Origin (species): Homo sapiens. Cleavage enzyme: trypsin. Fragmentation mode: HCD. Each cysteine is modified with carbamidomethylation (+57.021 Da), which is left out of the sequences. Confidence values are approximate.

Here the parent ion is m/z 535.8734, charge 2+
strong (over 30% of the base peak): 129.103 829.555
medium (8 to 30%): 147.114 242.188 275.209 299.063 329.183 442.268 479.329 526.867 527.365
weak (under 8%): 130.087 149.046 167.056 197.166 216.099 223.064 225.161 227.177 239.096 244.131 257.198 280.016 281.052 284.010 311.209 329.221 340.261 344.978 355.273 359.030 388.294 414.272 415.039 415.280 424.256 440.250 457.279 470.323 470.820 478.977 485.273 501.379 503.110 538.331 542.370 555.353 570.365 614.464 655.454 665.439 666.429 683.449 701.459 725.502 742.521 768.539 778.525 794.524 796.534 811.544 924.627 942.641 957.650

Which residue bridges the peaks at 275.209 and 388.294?
The gap is 113.085, which matches leucine or isoleucine (L/I), residue mass 113.084.

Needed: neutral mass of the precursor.
Computed: 1069.732 Da. Method: (m/z − 1.00728) × 2.

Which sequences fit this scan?
LKSQILLKK (prob. 0.99)

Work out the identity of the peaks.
{"147.114": "y_1", "275.209": "y_2", "388.294": "y_3", "501.379": "y_4", "614.464": "y_5", "742.521": "y_6", "829.555": "y_7", "415.280": "y_7^2", "957.650": "y_8", "479.329": "y_8^2", "242.188": "b_2", "329.221": "b_3", "457.279": "b_4", "570.365": "b_5", "683.449": "b_6", "796.534": "b_7", "924.627": "b_8", "129.103": "y_1-18", "130.087": "y_1-17", "257.198": "y_2-18", "725.502": "y_6-17", "811.544": "y_7-18", "470.323": "y_8-18^2", "470.820": "y_8-17^2", "225.161": "b_2-17", "311.209": "b_3-18", "440.250": "b_4-17", "665.439": "b_6-18", "778.525": "b_7-18", "542.370": "a_5", "655.454": "a_6", "768.539": "a_7", "526.867": "precursor-18^2", "216.099": "int. SQ", "227.177": "int. IL", "329.183": "int. SQI", "340.261": "int. ILL", "355.273": "int. LLK", "442.268": "int. SQIL", "527.365": "precursor-18^2 iso1"}

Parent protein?
Myosin light chain kinase 2, skeletal/cardiac muscle (MYLK2, Q9H1R3), residues 554 to 562.

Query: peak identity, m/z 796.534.
The ion b_7 gives the peak at m/z 796.534; it corresponds to the first 7 residues (LKSQILL), charge 1+.

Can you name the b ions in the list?
b2, b3, b4, b5, b6, b7 and b8.